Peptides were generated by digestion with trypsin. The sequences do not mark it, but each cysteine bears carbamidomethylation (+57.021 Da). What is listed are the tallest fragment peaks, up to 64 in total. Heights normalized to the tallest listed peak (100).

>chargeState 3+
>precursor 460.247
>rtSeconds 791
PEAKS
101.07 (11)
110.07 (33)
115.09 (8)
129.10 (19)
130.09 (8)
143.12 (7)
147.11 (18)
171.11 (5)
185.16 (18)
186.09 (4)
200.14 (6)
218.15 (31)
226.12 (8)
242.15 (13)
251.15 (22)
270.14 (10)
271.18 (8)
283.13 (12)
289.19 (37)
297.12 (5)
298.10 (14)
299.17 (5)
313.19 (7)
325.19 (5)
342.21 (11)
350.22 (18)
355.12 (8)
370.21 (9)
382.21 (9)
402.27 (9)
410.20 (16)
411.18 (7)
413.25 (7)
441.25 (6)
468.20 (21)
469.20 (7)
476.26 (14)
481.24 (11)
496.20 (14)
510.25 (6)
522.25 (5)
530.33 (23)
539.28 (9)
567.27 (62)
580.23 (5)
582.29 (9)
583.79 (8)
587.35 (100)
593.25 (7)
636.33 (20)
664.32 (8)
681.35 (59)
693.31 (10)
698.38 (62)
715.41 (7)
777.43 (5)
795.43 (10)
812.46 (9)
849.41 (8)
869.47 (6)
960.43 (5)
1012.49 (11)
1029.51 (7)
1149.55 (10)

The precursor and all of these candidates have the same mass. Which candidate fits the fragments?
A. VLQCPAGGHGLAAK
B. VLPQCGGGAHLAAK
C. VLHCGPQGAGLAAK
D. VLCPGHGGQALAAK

C, sequence VLHCGPQGAGLAAK. b and y ions matched in the spectrum: 5 for A, 5 for B, 15 for C and 7 for D.

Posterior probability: 99%
Ions assigned: {"101.07": "imm Q", "110.07": "imm H", "129.10": "y1-H2O", "130.09": "y1-NH3", "143.12": "internal GL-CO", "147.11": "y1", "171.11": "internal GL", "185.16": "a2", "186.09": "internal QG", "200.14": "y2-H2O", "218.15": "y2", "226.12": "internal PQ", "242.15": "internal AGL", "251.15": "internal LH", "271.18": "y3-H2O", "289.19": "y3", "298.10": "internal HC", "299.17": "internal GAGL", "313.19": "internal AGLA", "350.22": "b3", "355.12": "internal HCG", "402.27": "y4", "468.20": "internal LHCG", "510.25": "b4", "530.33": "y6", "539.28": "a5", "567.27": "b5", "583.79": "y12²⁺", "587.35": "y7", "636.33": "a6", "664.32": "b6", "698.38": "y8-NH3", "715.41": "y8", "795.43": "y9-NH3", "812.46": "y9", "849.41": "b8", "960.43": "b10-NH3", "1012.49": "y11-NH3", "1029.51": "y11", "1149.55": "y12-NH3"}